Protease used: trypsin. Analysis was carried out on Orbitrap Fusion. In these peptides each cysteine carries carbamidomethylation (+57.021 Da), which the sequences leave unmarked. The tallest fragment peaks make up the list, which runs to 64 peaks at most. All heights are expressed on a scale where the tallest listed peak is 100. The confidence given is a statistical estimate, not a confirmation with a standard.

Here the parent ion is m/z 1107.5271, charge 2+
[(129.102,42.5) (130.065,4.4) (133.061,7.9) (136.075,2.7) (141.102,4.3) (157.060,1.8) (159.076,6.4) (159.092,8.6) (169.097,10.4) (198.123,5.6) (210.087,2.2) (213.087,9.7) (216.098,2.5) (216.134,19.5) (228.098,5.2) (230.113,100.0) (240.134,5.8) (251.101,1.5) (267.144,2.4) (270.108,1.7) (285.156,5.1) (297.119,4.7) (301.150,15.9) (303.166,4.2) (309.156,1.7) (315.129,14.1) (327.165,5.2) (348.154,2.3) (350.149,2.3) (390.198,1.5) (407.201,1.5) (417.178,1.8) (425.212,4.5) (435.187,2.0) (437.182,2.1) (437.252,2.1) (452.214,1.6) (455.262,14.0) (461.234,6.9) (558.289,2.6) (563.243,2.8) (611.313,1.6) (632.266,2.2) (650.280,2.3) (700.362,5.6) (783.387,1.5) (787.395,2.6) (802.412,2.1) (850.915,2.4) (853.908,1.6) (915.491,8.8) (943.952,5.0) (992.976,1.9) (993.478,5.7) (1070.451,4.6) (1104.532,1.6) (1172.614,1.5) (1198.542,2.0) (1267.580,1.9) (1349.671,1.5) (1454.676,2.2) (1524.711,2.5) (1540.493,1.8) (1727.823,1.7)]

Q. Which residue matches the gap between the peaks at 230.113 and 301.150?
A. It works out to 71.037, which fits alanine (A) (residue mass 71.037).

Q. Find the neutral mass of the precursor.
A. 2213.040 Da = 2 × (m/z − 1.00728).

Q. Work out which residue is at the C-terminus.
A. Asparagine (N).

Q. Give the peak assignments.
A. 133.06: y1, 136.08: imm(Y), 141.10: internal-PA-CO, 159.08: b2, 159.09: imm(W), 169.10: internal-PA, 198.12: internal-SK-H2O, 213.09: y2-NH3, 216.10: internal-SQ, 216.13: internal-SK, 228.10: b3-H2O, 230.11: y2, 240.13: internal-PAA, 251.10: internal-SY, 285.16: internal-SSK-H2O, 301.15: y3, 303.17: internal-SSK, 315.13: b4-H2O, 327.17: internal-PAAS, 348.15: internal-PSY, 350.15: internal-YW, 390.20: internal-SSSK, 435.19: internal-PSYS, 437.18: internal-SYW, 455.26: internal-PAASK, 461.23: b5, 558.29: b6, 563.24: internal-PSYSQ, 611.31: b7-H2O, 650.28: internal-PSYSQS, 700.36: b8, 787.40: b9, 915.49: b10, 992.98: b19²⁺, 1349.67: b14, 1727.82: b17

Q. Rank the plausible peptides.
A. ASSSKPAASKPSYSQSYWAPN
Match confidence: 0.99